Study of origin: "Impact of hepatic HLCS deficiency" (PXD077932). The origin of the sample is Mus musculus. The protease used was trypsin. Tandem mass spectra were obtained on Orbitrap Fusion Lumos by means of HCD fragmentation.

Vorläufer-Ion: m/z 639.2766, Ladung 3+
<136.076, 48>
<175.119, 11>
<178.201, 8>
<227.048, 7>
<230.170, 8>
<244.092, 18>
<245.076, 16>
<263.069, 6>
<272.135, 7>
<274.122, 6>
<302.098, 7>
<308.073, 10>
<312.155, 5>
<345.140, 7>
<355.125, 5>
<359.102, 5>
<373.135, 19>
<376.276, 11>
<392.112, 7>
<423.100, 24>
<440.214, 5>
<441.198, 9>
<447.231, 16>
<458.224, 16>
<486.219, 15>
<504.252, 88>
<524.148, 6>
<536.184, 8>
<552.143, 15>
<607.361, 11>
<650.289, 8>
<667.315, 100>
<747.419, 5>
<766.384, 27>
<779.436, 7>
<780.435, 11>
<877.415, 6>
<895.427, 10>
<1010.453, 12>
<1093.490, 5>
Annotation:
m/z 667.32: y6
m/z 504.25: y5
m/z 136.08: imm. Y
m/z 766.38: y7
m/z 423.10: internal C(cam)M(ox)D
m/z 373.14: b4
m/z 244.09: b3
m/z 447.23: y4
m/z 245.08: internal DE
m/z 458.22: a5
m/z 486.22: b5
m/z 552.14: internal C(cam)M(ox)DE
m/z 1010.45: y9
m/z 175.12: y1
m/z 308.07: internal C(cam)M(ox)
m/z 895.43: y8
m/z 536.18: internal IC(cam)M(ox)D
m/z 650.29: y6-NH3
m/z 302.10: internal GDE
m/z 392.11: internal M(ox)DE
m/z 272.14: y2-NH3
m/z 345.14: a4
m/z 877.42: y8-H2O
m/z 274.12: internal IC(cam)
m/z 263.07: internal M(ox)D
m/z 1093.49: y10-CH4SO
m/z 355.13: b4-H2O
Top candidate: AGDEIIC(cam)M(ox)DEVYGGTNR
Posterior probability: 0.99
Runners-up: -
PTMs: carbamidomethylation on C7 and oxidation on M8
Formula: C77H122N22O31S2
Monoisotopic mass: 1914.8088 Da
Error: -0.4 ppm
Bond coverage: 10 of 16
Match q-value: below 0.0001
Measured neutral mass: 1914.808 Da
Order not shown by the fragments: A1-D3, I6-M8, G14-N16